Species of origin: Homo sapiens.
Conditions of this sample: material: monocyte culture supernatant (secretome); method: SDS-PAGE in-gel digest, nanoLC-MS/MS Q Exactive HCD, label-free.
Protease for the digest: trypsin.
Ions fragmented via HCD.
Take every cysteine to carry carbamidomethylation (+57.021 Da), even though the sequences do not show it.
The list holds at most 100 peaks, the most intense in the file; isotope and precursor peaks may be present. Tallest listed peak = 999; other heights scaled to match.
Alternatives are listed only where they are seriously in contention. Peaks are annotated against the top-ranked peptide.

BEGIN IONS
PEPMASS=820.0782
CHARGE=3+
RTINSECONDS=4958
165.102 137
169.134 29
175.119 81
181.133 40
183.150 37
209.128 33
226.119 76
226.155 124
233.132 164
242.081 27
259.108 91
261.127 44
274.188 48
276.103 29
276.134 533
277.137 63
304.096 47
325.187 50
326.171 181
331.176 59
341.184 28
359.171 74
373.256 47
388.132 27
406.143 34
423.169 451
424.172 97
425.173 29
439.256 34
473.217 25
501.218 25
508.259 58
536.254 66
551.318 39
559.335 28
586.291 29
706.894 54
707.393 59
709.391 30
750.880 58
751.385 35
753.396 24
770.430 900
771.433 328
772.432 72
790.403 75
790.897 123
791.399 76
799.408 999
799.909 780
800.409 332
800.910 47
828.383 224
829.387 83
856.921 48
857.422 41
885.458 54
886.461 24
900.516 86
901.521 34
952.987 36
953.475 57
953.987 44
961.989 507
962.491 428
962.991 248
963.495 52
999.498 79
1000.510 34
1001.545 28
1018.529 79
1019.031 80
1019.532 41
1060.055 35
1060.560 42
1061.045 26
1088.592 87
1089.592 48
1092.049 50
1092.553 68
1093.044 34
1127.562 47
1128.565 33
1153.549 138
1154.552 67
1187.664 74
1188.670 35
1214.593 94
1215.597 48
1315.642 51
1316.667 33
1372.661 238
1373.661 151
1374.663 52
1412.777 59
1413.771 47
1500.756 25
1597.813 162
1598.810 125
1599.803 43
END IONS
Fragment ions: 175.119 (y1); 274.188 (y2); 373.256 (y3); 559.335 (y4); 770.430 (y6); 885.458 (y7); 999.498 (y8); 1127.562 (y9); 1214.593 (y10); 1315.642 (y11); 1372.661 (y12); 1500.756 (y13); 750.880 (y13^2); 1597.813 (y14); 799.408 (y14^2); 856.921 (y15^2); 961.989 (y17^2); 1018.529 (y18^2); 1092.049 (y19^2); 276.134 (b2); 423.169 (b3); 536.254 (b4); 790.403 (y14-H2O^2); 790.897 (y14-NH3^2); 952.987 (y17-H2O^2); 953.475 (y17-NH3^2); 1060.055 (y19-CH4SO^2); 259.108 (b2-NH3); 359.171 (b3-CH4SO); 406.143 (b3-NH3); 508.259 (a4); 226.155 (int(PK)); 233.132 (int(M[+15.9949]I-CO)); 261.127 (int(M[+15.9949]I)); 276.103 (int(QM[+15.9949])); 326.171 (int(PLD)); 341.184 (int(DPK)); 439.256 (int(IPLD)); 551.318 (int(PLDPK)); 277.137 (b2 iso1); 424.172 (b3 iso1); 425.173 (b3 iso2); 751.385 (y13^2 iso1); 771.433 (y6 iso1); 772.432 (y6 iso2); 791.399 (y14-NH3^2 iso1); 799.909 (y14^2 iso1); 800.409 (y14^2 iso2); 800.910 (y14^2 iso3); 857.422 (y15^2 iso1); 886.461 (y7 iso1); 962.491 (y17^2 iso1); 962.991 (y17^2 iso2); 963.495 (y17^2 iso3); 1019.031 (y18^2 iso1); 1019.532 (y18^2 iso2); 1060.560 (y19-CH4SO^2 iso1); 1092.553 (y19^2 iso1); 1128.565 (y9 iso1); 1215.597 (y10 iso1); 1373.661 (y12 iso1); 1374.663 (y12 iso2); 1598.810 (y14 iso1); 1599.803 (y14 iso2)
Best candidate: FQM[+15.9949]IPLDPKGTSQNDPNWVVR
Probability correct: 0.99
Modifications: oxidation on M3
Chemical formula: C109H168N30O33S
Theoretical neutral mass: 2457.2111 Da
Bonds covered: 17 of 20
Protein match: Thrombospondin-1 (THBS1, P07996)
Protein positions: 960-980
Taxon: Homo sapiens